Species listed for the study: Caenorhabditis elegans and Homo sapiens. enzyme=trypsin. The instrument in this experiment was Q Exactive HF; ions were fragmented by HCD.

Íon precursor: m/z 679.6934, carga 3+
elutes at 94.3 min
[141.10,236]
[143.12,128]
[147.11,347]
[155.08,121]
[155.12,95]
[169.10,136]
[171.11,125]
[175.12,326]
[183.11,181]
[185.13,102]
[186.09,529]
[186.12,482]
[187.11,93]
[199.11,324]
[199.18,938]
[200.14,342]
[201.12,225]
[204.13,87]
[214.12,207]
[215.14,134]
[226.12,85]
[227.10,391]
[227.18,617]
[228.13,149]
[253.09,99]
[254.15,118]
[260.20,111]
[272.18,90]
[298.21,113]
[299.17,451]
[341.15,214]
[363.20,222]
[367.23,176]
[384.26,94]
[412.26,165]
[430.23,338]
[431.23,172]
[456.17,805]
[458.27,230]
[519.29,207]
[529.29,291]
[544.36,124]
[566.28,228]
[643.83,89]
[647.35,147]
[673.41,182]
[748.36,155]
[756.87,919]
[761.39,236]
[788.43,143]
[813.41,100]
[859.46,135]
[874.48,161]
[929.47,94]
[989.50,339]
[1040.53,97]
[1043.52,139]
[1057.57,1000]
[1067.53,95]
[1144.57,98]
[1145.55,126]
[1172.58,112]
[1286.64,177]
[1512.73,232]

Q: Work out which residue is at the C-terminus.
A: K = lysine.

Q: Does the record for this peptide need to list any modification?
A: No reportable modification.

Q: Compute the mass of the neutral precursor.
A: The m/z less the proton mass (1.00728), all multiplied by 3, is 2036.058 Da.

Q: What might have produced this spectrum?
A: LLANLPENDPTADELRQK (0.99)

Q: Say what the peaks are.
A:
147.11,y(1)
544.36,y(4)
673.41,y(5)
788.43,y(6)
859.46,y(7)
1057.57,y(9)
529.29,y(9)^2
1172.58,y(10)
1286.64,y(11)
643.83,y(11)^2
1512.73,y(13)
756.87,y(13)^2
813.41,y(14)^2
227.18,b(2)
298.21,b(3)
412.26,b(4)
1040.53,y(9)-NH3
748.36,y(13)-NH3^2
199.18,a(2)
384.26,a(4)
171.11,int. PT-CO
185.13,int. LA
186.09,int. AN
199.11,int. PT
200.14,int. NL-CO
227.10,int. PE
228.13,int. NL
299.17,int. LAN
341.15,int. PEN
456.17,int. PEND

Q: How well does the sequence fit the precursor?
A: The theoretical m/z is 679.6919, which gives an error of +2.2 ppm.